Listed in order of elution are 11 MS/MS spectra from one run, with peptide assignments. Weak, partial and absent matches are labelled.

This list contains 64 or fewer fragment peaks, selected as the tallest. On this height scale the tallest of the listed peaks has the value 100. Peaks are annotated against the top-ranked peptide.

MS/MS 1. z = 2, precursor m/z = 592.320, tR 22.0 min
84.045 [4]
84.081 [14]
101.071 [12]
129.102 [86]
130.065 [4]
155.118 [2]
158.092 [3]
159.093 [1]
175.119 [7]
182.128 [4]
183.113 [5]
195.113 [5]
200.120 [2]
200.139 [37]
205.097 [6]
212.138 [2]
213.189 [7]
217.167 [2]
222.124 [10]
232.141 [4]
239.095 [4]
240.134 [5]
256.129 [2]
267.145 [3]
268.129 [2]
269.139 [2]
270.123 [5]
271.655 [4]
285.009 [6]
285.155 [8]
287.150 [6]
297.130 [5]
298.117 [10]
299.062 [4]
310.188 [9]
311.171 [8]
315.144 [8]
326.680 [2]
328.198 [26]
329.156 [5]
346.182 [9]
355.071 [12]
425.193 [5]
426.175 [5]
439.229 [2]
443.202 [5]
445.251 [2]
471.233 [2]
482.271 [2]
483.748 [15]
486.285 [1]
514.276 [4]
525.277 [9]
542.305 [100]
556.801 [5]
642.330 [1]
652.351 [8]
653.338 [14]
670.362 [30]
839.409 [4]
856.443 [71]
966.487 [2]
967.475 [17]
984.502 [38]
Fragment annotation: 542.31 is y5 | 856.44 is y7 | 984.50 is y8 | 200.14 is b2 | 670.36 is y6 | 328.20 is b3 | 967.48 is y8-NH3 | 84.08 is Imm-K-NH3 | 653.34 is y6-NH3 | 101.07 is Imm-Q | 525.28 is y5-NH3 | 346.18 is y3 | 310.19 is b3-H2O | 315.14 is int(QW) | 311.17 is b3-NH3 | 175.12 is y1 | 287.15 is int(QW-CO) | 443.20 is int(QWQ) | 183.11 is b2-NH3 | 556.80 is y9++ | 329.16 is y3-NH3 | 514.28 is b4 | 232.14 is y2 | 271.66 is y5++ | 182.13 is b2-H2O | 84.05 is Imm-Q-NH3 | 839.41 is y7-NH3 | 158.09 is y1-NH3 | 439.23 is int(QPVN) | 445.25 is y4 | 159.09 is Imm-W | 486.29 is a4 | 642.33 is b5
ID: AKQWQPVNGR (prob. 0.75)

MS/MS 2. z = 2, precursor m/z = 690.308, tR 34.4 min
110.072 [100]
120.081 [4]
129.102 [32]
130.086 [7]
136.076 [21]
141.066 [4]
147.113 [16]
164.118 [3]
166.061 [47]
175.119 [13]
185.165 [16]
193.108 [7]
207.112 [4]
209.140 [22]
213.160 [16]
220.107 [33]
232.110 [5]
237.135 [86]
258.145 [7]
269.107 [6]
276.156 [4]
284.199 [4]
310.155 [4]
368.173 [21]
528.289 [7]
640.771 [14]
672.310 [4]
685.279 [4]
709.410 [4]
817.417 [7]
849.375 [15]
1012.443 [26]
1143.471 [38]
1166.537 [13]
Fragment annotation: 110.07 is Imm-H | 237.14 is b2 | 1143.47 is y9 | 129.10 is y1-H2O | 1012.44 is y8 | 209.14 is a2 | 136.08 is Imm-Y | 368.17 is b3 | 147.11 is y1 | 849.38 is y7 | 640.77 is y10++ | 130.09 is y1-NH3 | 258.15 is y2-H2O | 269.11 is int(HM) | 276.16 is y2 | 120.08 is Imm-F | 685.28 is y6-NH3
ID: VHMYFH[Oxidation]SGEEK (prob. 0.70)

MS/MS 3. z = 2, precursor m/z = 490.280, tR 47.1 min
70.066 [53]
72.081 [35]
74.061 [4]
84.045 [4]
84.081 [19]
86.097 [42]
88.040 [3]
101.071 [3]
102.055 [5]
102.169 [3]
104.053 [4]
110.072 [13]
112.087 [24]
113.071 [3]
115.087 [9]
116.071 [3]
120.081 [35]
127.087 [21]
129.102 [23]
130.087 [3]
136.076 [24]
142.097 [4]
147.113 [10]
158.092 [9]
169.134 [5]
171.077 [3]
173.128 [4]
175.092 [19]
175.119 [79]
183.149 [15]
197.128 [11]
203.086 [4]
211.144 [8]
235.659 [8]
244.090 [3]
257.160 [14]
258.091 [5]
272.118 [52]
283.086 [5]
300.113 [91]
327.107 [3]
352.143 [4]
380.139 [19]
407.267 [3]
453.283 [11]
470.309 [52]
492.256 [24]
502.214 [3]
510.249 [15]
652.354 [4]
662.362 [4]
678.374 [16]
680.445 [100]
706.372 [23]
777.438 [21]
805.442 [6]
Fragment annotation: 680.45 is y6 | 300.11 is b2 | 175.12 is y1 | 70.07 is Imm-P | 272.12 is a2 | 470.31 is y4 | 86.10 is Imm-L/I | 72.08 is Imm-V | 112.09 is Imm-R-NH3 | 706.37 is b6 | 380.14 is b3-NH3 | 678.37 is a6 | 183.15 is int(PL-CO) | 510.25 is b4 | 257.16 is y2-NH3 | 453.28 is y4-NH3 | 197.13 is int(PV) | 158.09 is y1-NH3 | 211.14 is int(PL) | 235.66 is y4++ | 805.44 is b7 | 169.13 is int(PV-CO) | 283.09 is b2-NH3 | 407.27 is int(PLPV)
ID: C[Pyro-carbamidomethyl]RPLPVVR (prob. 0.50)

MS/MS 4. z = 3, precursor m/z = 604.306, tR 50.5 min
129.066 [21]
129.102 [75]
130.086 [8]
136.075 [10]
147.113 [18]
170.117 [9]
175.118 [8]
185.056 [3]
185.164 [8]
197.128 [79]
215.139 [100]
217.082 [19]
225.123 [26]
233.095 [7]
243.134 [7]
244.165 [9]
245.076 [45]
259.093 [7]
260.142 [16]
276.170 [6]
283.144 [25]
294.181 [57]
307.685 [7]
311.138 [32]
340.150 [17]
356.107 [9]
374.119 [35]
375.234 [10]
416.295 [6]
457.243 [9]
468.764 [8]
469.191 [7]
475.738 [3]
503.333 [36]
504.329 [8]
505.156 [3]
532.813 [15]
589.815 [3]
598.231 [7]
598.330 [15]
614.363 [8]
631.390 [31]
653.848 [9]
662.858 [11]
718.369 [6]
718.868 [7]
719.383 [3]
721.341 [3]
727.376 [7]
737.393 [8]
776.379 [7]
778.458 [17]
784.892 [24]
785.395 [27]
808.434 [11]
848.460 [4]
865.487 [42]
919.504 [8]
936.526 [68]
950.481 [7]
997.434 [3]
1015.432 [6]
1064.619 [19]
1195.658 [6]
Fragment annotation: 215.14 is a2 | 129.10 is y1-H2O | 936.53 is y8 | 245.08 is int(DE) | 865.49 is y7 | 503.33 is y4 | 374.12 is int(DEE) | 631.39 is y5 | 785.40 is y13++ 13C | 225.12 is b2-H2O | 784.89 is y13++ | 217.08 is int(DE-CO) | 1064.62 is y9 | 147.11 is y1 | 778.46 is y6 | 340.15 is b3-H2O | 260.14 is int(MK) | 532.81 is y9++ | 598.33 is y10++ | 662.86 is y11++ | 653.85 is y11-H2O++ | 356.11 is int(DEE-H2O) | 614.36 is y5-NH3 | 130.09 is y1-NH3 | 468.76 is y8++ | 919.50 is y8-NH3 | 776.38 is y13-NH3++ | 727.38 is y12++ | 243.13 is b2 | 469.19 is b4-H2O | 718.87 is y12-NH3++ | 598.23 is b5-H2O | 307.69 is y5-NH3++ | 259.09 is int(EE) | 718.37 is y12-H2O++ | 1015.43 is b9-H2O | 416.30 is y3 | 1195.66 is y10 | 848.46 is y7-NH3 | 505.16 is int(DEEM) | 589.82 is y10-NH3++
ID: EIDEEMKASFQSLRK (prob. 0.75)

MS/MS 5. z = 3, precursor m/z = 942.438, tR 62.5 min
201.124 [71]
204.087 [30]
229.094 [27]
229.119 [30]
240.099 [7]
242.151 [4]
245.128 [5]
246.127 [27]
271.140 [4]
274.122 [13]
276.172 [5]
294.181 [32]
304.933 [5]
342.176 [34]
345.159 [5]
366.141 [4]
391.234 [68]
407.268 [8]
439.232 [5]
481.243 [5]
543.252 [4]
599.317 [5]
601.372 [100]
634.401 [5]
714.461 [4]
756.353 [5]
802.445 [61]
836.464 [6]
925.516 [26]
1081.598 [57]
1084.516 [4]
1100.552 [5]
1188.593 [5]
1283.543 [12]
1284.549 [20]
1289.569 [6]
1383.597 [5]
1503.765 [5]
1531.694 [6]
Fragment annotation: 201.12 is a2 | 294.18 is y2 | 229.12 is b2 | 407.27 is y3 | 1289.57 is y22-NH3++ | 836.46 is y7 | 1531.69 is y13 | 756.35 is b7 | 1100.55 is y9 | 634.40 is y5 | 276.17 is y2-H2O | 271.14 is int(GNV) | 543.25 is b5
ID: DLEQGNVVYHHDNSDTYSDNIIFK at M+2 (prob. 0.90)
Theoretical neutral mass: 2822.2784 Da
Intensity explained: 26%

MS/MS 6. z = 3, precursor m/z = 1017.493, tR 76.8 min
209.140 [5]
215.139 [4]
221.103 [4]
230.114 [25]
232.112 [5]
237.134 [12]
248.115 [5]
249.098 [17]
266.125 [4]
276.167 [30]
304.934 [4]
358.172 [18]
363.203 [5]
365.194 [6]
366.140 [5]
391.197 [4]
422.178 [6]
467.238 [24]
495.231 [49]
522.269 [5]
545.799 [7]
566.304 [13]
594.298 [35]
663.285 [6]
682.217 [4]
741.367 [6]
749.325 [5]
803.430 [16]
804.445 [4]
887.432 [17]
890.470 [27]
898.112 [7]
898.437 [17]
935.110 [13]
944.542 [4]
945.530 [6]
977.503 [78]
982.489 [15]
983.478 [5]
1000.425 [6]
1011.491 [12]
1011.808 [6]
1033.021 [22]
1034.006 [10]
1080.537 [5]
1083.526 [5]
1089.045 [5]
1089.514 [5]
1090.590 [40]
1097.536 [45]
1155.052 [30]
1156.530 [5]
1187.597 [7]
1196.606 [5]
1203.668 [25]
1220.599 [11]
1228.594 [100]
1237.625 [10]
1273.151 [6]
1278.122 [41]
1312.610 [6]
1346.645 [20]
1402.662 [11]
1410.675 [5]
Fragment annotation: 1228.59 is y21++ | 495.23 is b4 | 1097.54 is y19++ | 1278.12 is y22++ | 594.30 is b5 | 276.17 is y2 | 1155.05 is y20++ | 230.11 is b2 | 467.24 is a4 | 1033.02 is y18++ | 1346.65 is y23++ | 358.17 is b3 | 887.43 is y7 | 982.49 is y17++ | 566.30 is a5 | 1011.49 is precursor-NH3+++ | 237.13 is int(HV) | 365.19 is int(QHV) | 741.37 is b6 | 983.48 is y25+++ | 1410.68 is y24++ | 1083.53 is y9-NH3 | 209.14 is int(HV-CO) | 248.12 is b4++ | 1196.61 is y10-NH3 | 522.27 is y8++ | 266.13 is int(QH)
ID: TQQHVFDETSLNSFMALGRPAWQETR at M+1 (prob. 0.90)
Theoretical neutral mass: 3048.4512 Da
Intensity explained: 58%

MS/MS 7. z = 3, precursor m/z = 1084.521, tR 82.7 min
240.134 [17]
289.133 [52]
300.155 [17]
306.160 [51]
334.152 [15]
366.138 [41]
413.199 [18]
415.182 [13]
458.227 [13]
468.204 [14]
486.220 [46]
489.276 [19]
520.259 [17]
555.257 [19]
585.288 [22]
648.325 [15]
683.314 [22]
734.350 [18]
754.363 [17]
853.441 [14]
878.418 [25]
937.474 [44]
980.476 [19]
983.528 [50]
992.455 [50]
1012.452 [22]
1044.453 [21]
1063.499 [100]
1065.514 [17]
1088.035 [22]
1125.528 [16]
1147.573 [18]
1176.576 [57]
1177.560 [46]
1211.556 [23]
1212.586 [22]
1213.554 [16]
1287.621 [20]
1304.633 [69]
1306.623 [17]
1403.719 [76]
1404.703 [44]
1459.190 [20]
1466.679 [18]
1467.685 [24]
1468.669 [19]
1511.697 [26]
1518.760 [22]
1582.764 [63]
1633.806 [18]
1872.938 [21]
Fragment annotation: 1063.50 is y9 | 1403.72 is y12 | 1304.63 is y11 | 1176.58 is y10 | 306.16 is a2 | 992.46 is y8 | 878.42 is y7 | 1088.04 is y20++ | 1872.94 is y17 | 1287.62 is y11-NH3 | 980.48 is y18++ | 413.20 is b3-H2O | 1633.81 is y14 | 520.26 is y4 | 240.13 is int(PAA) | 648.33 is y5 | 334.15 is b2
ID: WFPLSDAEESQSPAAMVVQLANTEQGC[Carbamidomethyl]KR at M+2 (prob. 0.90)
Theoretical neutral mass: 3248.5230 Da
Intensity explained: 41%

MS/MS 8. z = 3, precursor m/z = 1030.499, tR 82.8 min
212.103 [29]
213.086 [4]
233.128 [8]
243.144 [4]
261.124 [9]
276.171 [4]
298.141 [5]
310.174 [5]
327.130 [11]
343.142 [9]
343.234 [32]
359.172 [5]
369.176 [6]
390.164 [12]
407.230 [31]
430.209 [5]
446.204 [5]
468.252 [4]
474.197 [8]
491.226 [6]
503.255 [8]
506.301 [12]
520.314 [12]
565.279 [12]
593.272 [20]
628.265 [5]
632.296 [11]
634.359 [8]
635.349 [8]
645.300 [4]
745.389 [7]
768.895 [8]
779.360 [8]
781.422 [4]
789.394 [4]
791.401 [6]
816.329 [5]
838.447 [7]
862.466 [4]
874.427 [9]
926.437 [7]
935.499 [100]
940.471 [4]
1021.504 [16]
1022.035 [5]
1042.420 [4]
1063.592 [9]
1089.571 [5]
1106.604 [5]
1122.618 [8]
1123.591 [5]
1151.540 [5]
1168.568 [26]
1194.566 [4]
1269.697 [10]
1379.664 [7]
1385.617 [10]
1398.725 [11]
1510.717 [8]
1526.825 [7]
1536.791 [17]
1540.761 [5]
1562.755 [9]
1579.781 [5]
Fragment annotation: 935.50 is y9 | 343.23 is y3 | 212.10 is int(NP) | 1168.57 is b9 | 593.27 is int(PGFGAY) | 1021.50 is b8 | 390.16 is int(PYE) | 506.30 is y4 | 632.30 is b5 | 327.13 is int(PDN) | 1562.76 is y14-NH3 | 343.14 is int(PNM) | 261.12 is int(PY) | 874.43 is b7 | 233.13 is int(PY-CO) | 474.20 is int(PDNF) | 503.26 is b4 | 1510.72 is b12 | 779.36 is int(PYEIEF) | 634.36 is y6 | 745.39 is b6 | 1379.66 is b11 | 838.45 is y8 | 1151.54 is b9-NH3 | 430.21 is int(PGFGA) | 359.17 is int(FPN) | 1089.57 is y10-NH3 | 1106.60 is y10 | 1579.78 is y14 | 781.42 is y7 | 213.09 is int(PD) | 645.30 is int(PDNFK[Carbamyl]) | 243.14 is b2 | 468.25 is y9++
ID: KNPYEIEFFPNMPDNFK[Carbamyl]PGFGAYPVK (prob. 0.90)
Theoretical neutral mass: 3088.4793 Da
Intensity explained: 64%

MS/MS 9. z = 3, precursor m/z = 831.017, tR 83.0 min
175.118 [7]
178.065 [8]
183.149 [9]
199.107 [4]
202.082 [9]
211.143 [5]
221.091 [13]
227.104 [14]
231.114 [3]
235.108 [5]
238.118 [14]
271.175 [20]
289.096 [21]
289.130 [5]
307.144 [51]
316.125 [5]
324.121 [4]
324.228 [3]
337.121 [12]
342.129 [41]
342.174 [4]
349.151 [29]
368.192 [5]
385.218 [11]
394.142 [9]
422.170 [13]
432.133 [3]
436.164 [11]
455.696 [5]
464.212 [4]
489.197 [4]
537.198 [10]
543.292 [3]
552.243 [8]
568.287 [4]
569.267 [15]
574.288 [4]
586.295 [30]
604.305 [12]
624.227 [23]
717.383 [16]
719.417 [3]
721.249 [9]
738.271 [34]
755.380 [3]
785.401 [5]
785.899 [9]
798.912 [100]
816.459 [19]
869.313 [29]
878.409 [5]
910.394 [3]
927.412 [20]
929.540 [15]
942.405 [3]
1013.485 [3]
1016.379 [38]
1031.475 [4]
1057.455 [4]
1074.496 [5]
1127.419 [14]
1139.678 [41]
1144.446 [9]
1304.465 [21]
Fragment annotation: 307.14 is y2 | 342.13 is int(PED) | 1016.38 is y8 | 738.27 is y6 | 586.30 is b5 | 869.31 is y7 | 624.23 is y5 | 1304.47 is y10 | 289.10 is int(C[Carbamidomethyl]Q) | 927.41 is b8 | 271.18 is b2 | 569.27 is b5-NH3 | 227.10 is int(PE) | 1127.42 is y9-NH3 | 422.17 is y3 | 385.22 is b3 | 436.16 is int(C[Carbamidomethyl]QF) | 537.20 is y4 | 721.25 is y6-NH3 | 202.08 is int(NS) | 1144.45 is y9 | 455.70 is b8-NH3++ | 368.19 is b3-NH3 | 289.13 is y2-H2O | 1074.50 is b9 | 316.13 is int(NSN) | 1057.46 is b9-NH3 | 489.20 is int(PEDF) | 464.21 is b8++ | 342.17 is b6++ | 324.12 is int(PED-H2O) | 199.11 is int(PE-CO) | 568.29 is b5-H2O | 432.13 is int(NSDD) | 910.39 is b8-NH3
ID: VK[Carbamyl]NSNPEDFLC[Carbamidomethyl]QFMNSDDC[Carbamidomethyl]K (prob. 0.45) or [Carbamyl]-VKNSNPEDFLC[Carbamidomethyl]QFMNSDDC[Carbamidomethyl]K (prob. 0.40)
These differ only in where the modification sits.

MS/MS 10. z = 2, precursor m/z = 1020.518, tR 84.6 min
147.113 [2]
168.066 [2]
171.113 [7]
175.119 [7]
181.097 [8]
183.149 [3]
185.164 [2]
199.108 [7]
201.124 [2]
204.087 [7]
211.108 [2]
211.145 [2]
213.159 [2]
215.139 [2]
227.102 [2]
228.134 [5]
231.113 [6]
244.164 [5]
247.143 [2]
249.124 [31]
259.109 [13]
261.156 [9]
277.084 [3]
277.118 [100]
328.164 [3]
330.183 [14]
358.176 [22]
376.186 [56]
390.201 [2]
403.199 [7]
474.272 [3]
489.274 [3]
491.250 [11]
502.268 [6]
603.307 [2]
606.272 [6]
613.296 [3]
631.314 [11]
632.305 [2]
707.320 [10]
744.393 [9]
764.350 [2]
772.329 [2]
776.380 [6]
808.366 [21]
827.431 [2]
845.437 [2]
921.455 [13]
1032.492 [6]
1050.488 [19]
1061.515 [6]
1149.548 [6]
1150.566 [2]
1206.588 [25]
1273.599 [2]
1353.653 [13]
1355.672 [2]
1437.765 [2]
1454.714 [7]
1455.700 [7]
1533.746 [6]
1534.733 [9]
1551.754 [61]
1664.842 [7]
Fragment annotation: none
ID: not identified

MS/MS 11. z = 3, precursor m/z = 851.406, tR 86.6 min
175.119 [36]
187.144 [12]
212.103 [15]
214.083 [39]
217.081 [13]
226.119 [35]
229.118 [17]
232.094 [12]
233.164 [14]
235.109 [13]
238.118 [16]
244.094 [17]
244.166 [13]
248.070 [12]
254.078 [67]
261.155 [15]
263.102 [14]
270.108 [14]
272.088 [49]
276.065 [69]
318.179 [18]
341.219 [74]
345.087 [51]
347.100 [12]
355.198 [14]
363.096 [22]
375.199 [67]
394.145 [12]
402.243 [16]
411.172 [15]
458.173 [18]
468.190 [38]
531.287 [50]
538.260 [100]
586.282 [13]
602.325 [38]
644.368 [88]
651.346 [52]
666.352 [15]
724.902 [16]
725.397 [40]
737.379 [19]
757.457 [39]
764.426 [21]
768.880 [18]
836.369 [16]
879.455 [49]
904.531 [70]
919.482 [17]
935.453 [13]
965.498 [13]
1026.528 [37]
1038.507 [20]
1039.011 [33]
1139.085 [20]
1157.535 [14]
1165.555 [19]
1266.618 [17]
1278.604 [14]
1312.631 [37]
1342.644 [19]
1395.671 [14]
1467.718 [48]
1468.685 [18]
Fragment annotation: 538.26 is y5 | 276.07 is b2 | 375.20 is y4 | 651.35 is y6 | 345.09 is b3-H2O | 879.46 is y8 | 1026.53 is y9 | 1039.01 is y19++ 13C | 363.10 is b3 | 764.43 is y7 | 1038.51 is y19++ | 1342.64 is y13 | 458.17 is b4-H2O | 318.18 is y3 | 836.37 is b7 | 261.16 is y2 | 248.07 is a2 | 394.15 is int(MFD)
ID: DC[Carbamidomethyl]SIFGRPYLGGAMFDIIYGGNK at M+1 (prob. 0.45) or DC[Carbamidomethyl]SIFGR[Deamidated]PYLGGAMFDIIYGGNK (prob. 0.35)
A deamidated peptide is hard to tell from a heavier isotope of the unmodified one.

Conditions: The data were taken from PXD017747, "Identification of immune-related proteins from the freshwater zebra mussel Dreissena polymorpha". organism=Dreissena polymorpha. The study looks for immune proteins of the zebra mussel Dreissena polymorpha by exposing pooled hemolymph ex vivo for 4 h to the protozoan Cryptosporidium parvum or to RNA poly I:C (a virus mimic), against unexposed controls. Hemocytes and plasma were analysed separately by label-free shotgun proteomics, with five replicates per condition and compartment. The proteins underwent trypsin digestion. The instrument was Q Exactive HF.